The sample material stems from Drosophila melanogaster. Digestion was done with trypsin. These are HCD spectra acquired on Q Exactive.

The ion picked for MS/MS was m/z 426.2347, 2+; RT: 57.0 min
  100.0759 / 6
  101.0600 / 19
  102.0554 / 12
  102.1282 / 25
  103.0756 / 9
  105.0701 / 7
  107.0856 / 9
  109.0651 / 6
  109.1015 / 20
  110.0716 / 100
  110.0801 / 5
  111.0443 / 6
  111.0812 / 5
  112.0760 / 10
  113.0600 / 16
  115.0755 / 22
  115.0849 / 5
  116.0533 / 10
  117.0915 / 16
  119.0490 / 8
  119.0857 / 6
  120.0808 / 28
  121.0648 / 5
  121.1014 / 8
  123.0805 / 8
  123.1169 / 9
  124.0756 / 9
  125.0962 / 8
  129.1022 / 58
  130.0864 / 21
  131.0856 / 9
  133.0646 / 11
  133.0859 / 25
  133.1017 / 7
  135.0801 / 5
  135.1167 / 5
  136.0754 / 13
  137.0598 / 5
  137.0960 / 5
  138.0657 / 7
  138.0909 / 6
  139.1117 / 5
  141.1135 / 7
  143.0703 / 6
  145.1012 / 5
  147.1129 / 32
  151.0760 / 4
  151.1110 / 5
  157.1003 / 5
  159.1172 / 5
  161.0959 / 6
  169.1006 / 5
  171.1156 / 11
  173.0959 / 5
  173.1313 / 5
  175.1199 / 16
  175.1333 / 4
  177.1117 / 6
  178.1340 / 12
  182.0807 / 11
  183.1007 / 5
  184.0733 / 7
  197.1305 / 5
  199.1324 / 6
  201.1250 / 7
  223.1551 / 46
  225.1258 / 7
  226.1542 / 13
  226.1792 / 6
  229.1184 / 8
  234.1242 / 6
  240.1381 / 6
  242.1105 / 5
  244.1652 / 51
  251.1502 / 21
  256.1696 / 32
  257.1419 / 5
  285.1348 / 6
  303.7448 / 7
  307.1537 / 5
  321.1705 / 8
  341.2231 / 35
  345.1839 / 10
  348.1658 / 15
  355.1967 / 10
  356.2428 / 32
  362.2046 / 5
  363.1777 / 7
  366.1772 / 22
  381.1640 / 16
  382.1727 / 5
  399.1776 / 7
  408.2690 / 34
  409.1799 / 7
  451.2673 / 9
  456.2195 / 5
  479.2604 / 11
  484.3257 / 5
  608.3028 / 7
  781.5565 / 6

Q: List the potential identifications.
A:
1. HIDIEPK: firm, 98%

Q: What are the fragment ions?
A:
m/z 110.0716: H immonium
m/z 129.1022: y1-H2O
m/z 244.1652: y2
m/z 223.1551: a2
m/z 147.1129: y1
m/z 366.1772: b3
m/z 251.1502: b2
m/z 130.0864: y1-NH3
m/z 348.1658: b3-H2O
m/z 226.1542: y2-H2O
m/z 102.0554: E immonium
m/z 479.2604: b4
m/z 355.1967: y3-H2O
m/z 451.2673: a4
m/z 608.3028: b5

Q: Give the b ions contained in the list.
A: b2, b3, b4 and b5.